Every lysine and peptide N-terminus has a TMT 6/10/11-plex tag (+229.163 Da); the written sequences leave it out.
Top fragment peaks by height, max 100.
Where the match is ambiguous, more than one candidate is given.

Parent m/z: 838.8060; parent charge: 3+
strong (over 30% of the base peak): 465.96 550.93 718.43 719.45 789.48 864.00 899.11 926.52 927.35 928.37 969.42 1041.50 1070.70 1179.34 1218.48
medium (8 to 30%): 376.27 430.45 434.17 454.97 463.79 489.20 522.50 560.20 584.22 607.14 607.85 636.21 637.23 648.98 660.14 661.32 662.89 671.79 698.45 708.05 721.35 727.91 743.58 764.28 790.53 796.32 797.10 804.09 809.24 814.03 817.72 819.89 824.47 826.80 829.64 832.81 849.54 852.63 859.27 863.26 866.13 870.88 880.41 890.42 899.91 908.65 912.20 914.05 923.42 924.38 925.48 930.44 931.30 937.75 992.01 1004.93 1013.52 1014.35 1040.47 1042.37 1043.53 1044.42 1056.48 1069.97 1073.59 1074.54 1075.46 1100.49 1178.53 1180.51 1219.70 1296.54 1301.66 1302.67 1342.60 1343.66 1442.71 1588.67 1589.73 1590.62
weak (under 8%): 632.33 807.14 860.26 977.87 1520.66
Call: GFPEAQALGLEVFHAGTALK
Estimated confidence: 99%
Mods: only the fixed ones
Precursor error: -3.4 ppm
Share of listed intensity explained: 50%
Bond coverage: 15 of 19
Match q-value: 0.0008
From protein: Trifunctional purine biosynthetic protein adenosine-3 (GART, P22102)
Organism: Homo sapiens
Neutral mass: 2513.396 Da
Specificity: one end was not made by the enzyme
Assigned peaks: 376.27: y1, 434.17: b2, 463.79: y7^2, 465.96: b7^2, 489.20: y2, 550.93: b9^2, 632.33: a4, 661.32: y4, 671.79: b11^2, 708.05: y11^2, 718.43: y5, 719.45: y5 13C, 721.35: b12^2, 789.48: y6, 790.53: y6 13C, 832.81: parent-H2O^3, 899.11: b15^2, 926.52: y7, 927.35: b16^2, 928.37: y16^2, 930.44: b7, 931.30: b7 13C, 977.87: b17^2, 1013.52: b18^2, 1041.50: y18^2, 1043.53: b8, 1044.42: b8 13C, 1069.97: b19^2, 1073.59: y8, 1074.54: y8 13C, 1100.49: b9, 1301.66: y10, 1302.67: y10 13C, 1342.60: b11, 1343.66: b11 13C

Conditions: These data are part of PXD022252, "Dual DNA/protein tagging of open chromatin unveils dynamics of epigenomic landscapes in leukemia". Species sampled: Homo sapiens. The sample: material: nuclear lysate; extract: streptavidin enrichment of biotin-tagged chromatin proteins. The enzyme used for digestion was trypsin. Fragment spectra were generated by CID and measured on LTQ Orbitrap. Fragments were measured at unit resolution, so match them within 0.5 m/z.